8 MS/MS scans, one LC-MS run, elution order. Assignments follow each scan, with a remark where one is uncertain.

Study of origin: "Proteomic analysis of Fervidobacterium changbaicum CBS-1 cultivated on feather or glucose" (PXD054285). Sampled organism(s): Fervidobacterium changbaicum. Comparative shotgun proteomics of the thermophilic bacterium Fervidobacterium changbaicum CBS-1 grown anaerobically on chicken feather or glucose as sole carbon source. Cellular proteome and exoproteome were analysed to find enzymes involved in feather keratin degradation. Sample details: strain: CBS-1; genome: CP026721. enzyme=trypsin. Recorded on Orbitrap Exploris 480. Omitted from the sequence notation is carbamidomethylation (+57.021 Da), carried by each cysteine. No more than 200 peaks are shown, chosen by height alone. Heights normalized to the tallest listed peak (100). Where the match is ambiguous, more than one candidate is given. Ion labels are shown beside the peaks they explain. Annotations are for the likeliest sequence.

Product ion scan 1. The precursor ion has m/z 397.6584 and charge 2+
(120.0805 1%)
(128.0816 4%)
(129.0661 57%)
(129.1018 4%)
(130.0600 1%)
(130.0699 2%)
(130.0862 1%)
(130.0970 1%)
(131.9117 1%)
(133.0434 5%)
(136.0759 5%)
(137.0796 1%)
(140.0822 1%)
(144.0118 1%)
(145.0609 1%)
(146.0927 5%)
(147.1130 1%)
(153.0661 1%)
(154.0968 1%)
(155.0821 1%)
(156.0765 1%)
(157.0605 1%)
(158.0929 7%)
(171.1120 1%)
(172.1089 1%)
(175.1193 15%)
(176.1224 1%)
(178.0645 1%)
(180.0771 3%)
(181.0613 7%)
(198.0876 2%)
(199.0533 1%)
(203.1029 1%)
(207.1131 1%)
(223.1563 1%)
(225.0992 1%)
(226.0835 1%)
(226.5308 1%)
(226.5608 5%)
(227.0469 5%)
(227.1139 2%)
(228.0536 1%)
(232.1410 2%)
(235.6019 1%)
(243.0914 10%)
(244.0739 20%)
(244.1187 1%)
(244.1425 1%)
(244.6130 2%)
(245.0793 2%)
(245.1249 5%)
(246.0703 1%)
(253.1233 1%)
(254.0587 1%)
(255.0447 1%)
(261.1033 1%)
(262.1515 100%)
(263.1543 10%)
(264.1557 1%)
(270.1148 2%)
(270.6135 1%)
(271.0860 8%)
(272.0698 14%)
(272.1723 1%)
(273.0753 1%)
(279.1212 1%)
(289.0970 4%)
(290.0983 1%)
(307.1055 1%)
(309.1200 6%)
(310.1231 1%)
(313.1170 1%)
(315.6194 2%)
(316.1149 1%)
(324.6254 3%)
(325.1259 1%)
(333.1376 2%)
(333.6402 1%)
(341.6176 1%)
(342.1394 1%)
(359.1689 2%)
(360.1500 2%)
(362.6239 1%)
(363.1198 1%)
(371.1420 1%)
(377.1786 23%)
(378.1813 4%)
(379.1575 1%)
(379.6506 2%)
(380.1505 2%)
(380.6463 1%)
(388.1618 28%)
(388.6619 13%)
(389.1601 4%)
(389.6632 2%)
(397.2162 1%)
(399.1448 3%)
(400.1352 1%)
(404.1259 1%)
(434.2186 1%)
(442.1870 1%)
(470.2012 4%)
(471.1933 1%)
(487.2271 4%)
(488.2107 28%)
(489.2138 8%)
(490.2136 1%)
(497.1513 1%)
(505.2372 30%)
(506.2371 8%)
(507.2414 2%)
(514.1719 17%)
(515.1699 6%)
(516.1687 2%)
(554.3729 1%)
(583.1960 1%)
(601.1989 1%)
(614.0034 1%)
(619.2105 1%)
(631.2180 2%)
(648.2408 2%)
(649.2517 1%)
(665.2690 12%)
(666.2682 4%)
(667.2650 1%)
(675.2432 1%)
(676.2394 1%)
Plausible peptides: not identified

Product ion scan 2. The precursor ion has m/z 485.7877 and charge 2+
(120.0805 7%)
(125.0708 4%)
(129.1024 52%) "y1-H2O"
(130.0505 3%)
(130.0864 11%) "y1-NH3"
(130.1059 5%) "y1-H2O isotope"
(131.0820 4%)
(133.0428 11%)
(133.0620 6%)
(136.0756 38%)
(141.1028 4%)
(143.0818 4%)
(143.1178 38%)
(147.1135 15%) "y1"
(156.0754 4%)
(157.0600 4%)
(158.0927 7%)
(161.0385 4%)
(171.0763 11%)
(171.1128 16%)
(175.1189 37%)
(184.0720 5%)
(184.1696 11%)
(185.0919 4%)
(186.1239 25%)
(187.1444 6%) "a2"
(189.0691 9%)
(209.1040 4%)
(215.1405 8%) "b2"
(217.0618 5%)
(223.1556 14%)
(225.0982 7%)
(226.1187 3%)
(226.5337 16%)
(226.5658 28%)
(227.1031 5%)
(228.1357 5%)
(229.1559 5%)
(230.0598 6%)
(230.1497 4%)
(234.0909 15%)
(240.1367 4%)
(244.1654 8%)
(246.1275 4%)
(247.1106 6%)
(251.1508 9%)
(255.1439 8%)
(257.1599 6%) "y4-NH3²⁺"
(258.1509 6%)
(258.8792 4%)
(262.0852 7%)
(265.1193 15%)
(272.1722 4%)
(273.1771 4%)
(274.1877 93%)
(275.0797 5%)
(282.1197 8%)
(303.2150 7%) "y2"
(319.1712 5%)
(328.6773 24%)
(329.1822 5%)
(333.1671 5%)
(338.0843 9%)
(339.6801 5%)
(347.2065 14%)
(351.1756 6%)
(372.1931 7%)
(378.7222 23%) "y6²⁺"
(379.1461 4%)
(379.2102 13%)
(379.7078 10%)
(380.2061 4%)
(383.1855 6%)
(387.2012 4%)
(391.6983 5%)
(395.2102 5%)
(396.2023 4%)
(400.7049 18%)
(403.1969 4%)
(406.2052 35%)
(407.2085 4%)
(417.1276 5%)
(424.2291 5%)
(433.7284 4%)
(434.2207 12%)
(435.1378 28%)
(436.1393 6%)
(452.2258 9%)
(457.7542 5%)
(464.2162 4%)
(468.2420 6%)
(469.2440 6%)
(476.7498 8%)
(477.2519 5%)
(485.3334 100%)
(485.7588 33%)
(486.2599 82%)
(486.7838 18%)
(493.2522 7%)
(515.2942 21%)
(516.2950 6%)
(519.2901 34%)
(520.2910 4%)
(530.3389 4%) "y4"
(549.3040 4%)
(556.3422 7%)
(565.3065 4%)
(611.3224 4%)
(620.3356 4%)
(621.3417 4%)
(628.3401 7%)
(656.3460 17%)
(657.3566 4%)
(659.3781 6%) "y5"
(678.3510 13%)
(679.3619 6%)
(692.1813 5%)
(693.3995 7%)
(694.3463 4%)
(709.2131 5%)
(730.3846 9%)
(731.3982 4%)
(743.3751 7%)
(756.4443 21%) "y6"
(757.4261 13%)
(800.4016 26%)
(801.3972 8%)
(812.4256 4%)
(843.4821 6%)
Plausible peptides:
- ITPEQVRK 60%

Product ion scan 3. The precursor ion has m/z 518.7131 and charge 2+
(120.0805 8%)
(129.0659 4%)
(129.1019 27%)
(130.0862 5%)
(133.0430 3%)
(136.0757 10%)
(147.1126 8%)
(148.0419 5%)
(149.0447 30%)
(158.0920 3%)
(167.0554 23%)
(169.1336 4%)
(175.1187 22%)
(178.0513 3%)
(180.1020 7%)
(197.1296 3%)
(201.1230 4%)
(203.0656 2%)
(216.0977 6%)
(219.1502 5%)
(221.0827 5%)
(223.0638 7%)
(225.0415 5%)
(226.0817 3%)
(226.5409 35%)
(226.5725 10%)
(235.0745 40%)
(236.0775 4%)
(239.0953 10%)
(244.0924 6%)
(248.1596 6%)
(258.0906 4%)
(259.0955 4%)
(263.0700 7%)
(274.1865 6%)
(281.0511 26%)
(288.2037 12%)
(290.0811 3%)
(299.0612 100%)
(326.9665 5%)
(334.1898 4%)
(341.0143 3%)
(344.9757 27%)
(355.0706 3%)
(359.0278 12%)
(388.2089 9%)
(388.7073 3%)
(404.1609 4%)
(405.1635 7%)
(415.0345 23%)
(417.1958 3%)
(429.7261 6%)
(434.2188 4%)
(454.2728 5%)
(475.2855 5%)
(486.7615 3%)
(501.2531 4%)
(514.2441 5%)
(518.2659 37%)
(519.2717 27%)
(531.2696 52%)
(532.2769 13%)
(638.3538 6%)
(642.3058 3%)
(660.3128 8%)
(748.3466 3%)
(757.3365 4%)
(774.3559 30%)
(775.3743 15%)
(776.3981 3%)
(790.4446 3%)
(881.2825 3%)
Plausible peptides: unidentified

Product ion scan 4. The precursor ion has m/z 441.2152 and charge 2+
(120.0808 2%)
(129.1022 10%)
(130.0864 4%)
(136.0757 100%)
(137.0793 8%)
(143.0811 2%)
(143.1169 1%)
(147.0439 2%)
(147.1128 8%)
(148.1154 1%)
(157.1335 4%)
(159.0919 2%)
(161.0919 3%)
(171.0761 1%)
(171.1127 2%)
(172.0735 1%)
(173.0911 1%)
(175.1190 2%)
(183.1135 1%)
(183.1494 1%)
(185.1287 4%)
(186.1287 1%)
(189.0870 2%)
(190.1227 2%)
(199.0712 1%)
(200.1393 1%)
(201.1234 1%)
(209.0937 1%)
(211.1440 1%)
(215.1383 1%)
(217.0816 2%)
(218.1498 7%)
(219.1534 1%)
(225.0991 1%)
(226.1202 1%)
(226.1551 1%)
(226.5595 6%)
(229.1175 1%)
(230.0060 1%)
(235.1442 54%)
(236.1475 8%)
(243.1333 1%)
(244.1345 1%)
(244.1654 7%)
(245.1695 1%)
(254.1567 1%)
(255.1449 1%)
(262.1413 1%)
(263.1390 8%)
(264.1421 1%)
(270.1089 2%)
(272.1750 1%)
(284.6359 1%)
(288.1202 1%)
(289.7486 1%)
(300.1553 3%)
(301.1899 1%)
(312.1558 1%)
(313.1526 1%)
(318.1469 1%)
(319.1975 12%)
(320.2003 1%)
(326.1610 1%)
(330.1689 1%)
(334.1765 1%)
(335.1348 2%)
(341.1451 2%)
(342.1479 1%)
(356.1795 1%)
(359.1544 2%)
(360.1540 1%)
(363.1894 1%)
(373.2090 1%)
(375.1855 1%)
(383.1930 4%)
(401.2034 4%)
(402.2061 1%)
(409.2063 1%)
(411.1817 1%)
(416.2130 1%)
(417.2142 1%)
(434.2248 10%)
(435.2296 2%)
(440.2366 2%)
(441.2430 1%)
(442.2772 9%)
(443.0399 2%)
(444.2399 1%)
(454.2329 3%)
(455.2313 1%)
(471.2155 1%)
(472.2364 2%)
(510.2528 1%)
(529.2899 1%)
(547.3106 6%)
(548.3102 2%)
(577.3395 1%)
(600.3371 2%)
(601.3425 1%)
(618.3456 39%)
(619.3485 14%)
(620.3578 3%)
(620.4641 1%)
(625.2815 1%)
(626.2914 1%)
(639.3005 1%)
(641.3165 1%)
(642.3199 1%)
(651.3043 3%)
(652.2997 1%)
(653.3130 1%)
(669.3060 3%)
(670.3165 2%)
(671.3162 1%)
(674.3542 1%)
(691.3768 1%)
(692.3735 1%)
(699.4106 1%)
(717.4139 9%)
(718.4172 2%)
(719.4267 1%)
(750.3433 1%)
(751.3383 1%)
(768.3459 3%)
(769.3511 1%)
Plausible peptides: unidentified
Some peaks fit a peptide that may have been co-isolated: YVAIDTAK/2 at m/z 440.74, with y1 147.1128, y2 218.1498, b2 263.1390, y3 319.1975, b3 334.1765, y4 434.2248, y5 547.3106, y6 618.3456, y7 717.4139

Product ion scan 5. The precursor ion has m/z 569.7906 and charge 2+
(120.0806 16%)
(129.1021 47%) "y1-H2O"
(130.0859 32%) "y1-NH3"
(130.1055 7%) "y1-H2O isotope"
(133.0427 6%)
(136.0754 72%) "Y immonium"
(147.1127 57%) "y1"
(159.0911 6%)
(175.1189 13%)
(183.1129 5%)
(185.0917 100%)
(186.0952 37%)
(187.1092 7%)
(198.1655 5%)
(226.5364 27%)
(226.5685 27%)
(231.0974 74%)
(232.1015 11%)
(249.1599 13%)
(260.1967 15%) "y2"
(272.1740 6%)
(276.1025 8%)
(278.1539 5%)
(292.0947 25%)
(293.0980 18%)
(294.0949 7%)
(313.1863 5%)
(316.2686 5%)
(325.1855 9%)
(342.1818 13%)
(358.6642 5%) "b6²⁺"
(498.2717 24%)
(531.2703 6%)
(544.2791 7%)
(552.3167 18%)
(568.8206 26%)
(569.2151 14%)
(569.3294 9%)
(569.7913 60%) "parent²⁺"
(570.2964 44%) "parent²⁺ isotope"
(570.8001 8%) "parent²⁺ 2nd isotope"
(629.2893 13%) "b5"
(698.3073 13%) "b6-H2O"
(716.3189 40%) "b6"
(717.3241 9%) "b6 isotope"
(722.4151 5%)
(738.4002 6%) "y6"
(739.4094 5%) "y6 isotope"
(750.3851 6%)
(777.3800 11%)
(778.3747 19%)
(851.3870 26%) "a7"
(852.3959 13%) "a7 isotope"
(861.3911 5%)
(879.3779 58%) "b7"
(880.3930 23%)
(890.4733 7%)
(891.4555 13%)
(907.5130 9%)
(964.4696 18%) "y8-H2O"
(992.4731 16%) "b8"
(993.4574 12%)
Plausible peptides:
- REDVESYIK 80%

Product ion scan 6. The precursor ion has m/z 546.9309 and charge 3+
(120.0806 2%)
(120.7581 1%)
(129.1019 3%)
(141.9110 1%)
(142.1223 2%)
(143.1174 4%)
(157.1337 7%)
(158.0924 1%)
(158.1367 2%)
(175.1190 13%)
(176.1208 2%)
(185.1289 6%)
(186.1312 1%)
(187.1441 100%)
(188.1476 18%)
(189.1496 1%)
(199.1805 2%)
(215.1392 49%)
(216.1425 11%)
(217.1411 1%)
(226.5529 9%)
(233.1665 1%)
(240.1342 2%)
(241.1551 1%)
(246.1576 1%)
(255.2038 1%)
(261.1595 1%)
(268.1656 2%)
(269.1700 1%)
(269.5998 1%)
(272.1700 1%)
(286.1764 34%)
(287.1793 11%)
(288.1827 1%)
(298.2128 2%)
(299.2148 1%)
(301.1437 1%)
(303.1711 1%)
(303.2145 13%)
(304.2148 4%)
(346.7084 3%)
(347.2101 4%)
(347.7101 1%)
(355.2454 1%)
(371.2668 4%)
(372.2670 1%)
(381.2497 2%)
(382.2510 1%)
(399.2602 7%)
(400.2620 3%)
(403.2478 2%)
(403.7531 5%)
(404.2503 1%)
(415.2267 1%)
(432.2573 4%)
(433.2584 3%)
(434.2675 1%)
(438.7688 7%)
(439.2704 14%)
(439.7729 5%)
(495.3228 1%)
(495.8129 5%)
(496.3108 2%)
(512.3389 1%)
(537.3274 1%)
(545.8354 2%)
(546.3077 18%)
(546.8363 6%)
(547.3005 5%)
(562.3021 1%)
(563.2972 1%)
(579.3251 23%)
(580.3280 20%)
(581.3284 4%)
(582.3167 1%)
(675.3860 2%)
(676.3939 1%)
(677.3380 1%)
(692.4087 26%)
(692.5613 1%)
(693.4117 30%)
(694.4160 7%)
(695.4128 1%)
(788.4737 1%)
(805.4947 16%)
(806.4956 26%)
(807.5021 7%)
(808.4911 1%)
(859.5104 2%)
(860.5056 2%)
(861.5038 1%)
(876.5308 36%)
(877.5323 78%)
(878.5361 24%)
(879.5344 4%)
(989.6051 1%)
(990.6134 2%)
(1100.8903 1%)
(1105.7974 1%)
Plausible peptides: unidentified

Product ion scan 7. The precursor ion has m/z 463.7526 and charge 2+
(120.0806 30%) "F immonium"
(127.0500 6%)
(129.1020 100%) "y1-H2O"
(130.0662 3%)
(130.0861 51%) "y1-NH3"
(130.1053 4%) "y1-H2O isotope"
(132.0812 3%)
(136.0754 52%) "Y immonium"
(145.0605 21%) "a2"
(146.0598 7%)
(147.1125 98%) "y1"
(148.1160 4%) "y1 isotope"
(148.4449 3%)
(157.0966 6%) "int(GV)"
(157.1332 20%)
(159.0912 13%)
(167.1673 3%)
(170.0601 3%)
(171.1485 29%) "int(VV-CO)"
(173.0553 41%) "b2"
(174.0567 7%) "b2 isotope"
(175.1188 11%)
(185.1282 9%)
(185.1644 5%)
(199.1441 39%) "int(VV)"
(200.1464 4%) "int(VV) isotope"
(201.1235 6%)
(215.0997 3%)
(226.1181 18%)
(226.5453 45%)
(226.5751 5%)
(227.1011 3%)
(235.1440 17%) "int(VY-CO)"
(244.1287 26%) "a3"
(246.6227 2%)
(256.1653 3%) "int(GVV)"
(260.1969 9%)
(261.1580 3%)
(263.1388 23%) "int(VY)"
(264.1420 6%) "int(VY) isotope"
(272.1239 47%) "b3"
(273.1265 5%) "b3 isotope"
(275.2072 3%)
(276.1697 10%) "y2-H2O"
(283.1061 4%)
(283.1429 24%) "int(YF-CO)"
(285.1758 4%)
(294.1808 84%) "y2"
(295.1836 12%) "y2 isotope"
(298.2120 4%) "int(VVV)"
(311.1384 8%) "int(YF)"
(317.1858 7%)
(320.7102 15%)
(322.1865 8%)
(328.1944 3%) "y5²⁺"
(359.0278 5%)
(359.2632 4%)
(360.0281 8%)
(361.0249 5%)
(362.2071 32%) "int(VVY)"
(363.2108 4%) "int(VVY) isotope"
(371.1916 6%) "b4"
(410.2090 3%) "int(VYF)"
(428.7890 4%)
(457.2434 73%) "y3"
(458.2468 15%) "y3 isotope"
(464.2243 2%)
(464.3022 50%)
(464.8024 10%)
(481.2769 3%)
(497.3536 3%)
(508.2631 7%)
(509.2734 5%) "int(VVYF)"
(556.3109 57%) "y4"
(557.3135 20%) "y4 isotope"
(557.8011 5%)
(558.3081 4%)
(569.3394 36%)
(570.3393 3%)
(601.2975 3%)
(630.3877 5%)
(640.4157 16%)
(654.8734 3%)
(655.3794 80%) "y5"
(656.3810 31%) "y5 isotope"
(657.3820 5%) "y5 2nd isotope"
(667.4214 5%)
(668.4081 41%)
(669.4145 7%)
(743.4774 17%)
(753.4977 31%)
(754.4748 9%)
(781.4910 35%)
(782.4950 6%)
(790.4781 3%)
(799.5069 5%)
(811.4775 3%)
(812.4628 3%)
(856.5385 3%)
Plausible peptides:
- DGVVVYFK 98%
Calculated monoisotopic mass: 925.4909 Da | Explained intensity: 66% | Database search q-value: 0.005 | Stretches of unproven order: D1-G2

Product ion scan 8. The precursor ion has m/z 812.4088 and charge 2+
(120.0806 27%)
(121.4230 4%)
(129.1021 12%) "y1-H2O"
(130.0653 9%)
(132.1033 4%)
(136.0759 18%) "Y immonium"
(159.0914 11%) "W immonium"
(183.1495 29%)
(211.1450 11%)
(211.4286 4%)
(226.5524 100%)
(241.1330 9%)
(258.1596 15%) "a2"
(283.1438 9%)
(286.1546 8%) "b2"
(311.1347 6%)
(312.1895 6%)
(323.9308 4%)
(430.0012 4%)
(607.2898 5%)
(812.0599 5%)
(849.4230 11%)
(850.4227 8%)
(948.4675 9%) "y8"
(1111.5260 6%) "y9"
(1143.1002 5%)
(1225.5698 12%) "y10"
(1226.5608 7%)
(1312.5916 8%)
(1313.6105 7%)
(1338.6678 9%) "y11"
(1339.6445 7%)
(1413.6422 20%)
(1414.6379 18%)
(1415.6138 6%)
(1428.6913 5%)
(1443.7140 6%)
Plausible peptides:
- WVLNYVEIEEAMK 90%
Calculated monoisotopic mass: 1622.8014 Da | Explained intensity: 23% | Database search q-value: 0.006 | Stretches of unproven order: W1-V2, V6-K13